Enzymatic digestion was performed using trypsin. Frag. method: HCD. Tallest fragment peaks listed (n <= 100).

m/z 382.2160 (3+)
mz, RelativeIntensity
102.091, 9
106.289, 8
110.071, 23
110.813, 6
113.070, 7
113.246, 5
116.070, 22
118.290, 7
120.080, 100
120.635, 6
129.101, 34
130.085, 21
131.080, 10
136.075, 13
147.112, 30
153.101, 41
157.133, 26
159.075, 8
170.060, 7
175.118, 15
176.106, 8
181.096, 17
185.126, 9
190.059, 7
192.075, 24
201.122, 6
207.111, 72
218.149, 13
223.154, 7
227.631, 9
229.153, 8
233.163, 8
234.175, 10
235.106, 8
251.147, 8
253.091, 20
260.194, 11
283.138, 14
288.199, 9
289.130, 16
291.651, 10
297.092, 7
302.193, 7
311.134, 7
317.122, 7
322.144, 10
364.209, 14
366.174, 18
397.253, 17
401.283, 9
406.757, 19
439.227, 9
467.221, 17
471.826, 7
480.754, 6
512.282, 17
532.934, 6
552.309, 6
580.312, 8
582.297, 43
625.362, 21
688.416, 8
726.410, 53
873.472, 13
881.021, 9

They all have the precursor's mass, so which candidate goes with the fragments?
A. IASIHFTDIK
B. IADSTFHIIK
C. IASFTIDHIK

Answer: C

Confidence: 0.99
Matched peaks:
* 110.071 = immonium H
* 120.080 = immonium F
* 129.101 = y(1)-H2O
* 130.085 = y(1)-NH3
* 147.112 = y(1)
* 157.133 = a(2)
* 185.126 = b(2)
* 260.194 = y(2)
* 366.174 = int. IDH
* 397.253 = y(3)
* 467.221 = int. TIDH
* 480.754 = y(8) 2+
* 512.282 = y(4)
* 625.362 = y(5)
* 726.410 = y(6)
* 873.472 = y(7)